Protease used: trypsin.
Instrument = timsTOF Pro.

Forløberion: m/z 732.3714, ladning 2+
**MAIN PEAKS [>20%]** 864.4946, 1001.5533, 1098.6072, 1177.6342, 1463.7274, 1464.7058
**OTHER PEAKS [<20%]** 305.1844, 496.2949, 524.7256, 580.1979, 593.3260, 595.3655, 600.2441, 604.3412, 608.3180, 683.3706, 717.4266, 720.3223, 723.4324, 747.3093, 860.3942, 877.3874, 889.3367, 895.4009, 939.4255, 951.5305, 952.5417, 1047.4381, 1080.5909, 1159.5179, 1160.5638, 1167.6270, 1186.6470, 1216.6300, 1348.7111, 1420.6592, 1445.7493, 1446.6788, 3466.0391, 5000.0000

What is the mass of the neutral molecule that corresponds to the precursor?
It is 1462.728 Da, since (m/z − 1.00728) × 2 gives that value.

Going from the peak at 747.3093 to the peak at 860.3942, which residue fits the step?
Peak-to-peak difference 113.0849; matches leucine or isoleucine (L/I), residue mass 113.0841.

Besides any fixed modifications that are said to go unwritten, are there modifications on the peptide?
None to report.

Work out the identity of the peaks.
| m/z | ion |
|---|---|
| 1463.73 | prec |
| 1098.61 | y10 |
| 864.49 | y8 |
| 1001.55 | y9 |
| 604.34 | y6 |
| 717.43 | y7 |
| 593.33 | y11^2 |
| 1080.59 | y10-18 |
| 1348.71 | y12 |
| 860.39 | b7 |
| 747.31 | b6 |
| 600.24 | b5 |
| 1167.63 | y11-18 |

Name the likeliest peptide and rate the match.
{"DYSPHFIGLTGTR": "99%"}